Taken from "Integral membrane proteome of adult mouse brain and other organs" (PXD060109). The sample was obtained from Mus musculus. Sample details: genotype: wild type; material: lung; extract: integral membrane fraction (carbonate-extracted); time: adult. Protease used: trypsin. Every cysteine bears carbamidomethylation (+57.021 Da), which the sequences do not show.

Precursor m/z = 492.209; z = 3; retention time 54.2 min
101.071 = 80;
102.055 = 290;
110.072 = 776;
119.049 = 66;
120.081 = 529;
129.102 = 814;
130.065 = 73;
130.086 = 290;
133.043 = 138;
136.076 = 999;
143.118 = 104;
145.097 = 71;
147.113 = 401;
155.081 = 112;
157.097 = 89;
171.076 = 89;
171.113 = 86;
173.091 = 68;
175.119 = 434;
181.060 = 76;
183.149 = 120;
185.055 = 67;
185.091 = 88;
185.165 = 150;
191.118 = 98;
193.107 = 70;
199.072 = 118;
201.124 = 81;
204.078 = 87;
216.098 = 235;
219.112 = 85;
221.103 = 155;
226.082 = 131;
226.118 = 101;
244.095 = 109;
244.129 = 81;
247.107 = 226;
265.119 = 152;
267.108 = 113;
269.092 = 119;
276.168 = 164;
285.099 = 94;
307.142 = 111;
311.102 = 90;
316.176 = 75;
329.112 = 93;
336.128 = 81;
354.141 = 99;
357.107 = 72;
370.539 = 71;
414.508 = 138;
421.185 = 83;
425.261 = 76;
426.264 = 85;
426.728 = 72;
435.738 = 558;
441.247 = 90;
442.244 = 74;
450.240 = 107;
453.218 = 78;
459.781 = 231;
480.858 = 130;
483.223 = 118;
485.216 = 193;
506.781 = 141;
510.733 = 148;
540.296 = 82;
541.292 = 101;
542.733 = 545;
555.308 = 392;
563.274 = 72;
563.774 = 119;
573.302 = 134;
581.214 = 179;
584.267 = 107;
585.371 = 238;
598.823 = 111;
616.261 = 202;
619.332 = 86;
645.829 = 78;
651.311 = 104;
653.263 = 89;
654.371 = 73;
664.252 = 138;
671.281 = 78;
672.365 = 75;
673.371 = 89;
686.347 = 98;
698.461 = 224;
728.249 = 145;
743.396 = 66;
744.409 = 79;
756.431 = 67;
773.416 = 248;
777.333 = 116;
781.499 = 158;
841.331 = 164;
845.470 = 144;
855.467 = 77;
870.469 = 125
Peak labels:
y1 147.113
y2 307.142
y3 421.185
y4 581.214
y5 728.249
y6 841.331
y7++ 485.216
y8++ 542.733
y9++ 616.261
b2 244.095
y1-H2O 129.102
y1-NH3 130.086
y5-CH4SO 664.252
y6-CH4SO 777.333
y7-CH4SO++ 453.218
y8-CH4SO++ 510.733
y9-CH4SO++ 584.267
b2-H2O 226.082
a2 216.098
imm. E 102.055
imm. F 120.081
imm. C(cam) 133.043
Possible peptides:
1. NEFDKLM[Oxidation]CNCK (0.99)
Theoretical neutral mass: 1473.6051 Da
Share of listed intensity explained: 32%
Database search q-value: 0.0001
Protein: Laminin subunit gamma-1 (Lamc1, P02468)
Observed mass: 1473.605 Da
Order taken from the database: N1-E2